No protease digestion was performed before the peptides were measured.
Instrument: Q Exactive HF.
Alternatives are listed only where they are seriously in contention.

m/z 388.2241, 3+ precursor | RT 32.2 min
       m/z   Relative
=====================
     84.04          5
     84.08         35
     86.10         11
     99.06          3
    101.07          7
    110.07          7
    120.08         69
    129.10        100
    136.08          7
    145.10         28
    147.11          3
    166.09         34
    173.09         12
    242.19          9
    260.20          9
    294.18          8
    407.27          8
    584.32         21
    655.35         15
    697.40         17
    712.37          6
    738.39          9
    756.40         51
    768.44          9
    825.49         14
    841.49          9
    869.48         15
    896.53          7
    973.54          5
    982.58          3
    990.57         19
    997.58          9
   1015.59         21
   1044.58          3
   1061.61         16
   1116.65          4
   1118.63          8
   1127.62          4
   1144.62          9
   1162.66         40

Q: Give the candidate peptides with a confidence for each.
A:
* TAKRPSDIKF, 99%

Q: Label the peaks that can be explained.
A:
mz,ion
84.08,imm(K-17)
86.10,imm(L/I)
120.08,imm(F)
145.10,a2
166.09,y1
173.09,b2
242.19,int. IK
294.18,y2
407.27,y3
738.39,b7-18
756.40,b7
841.49,a8
869.48,b8
973.54,y8-17
990.57,y8
997.58,b9
1044.58,y9-17
1061.61,y9
1162.66,precursor

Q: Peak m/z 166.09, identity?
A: At m/z 166.09: y1, corresponding to the last residue (F), charge 1+.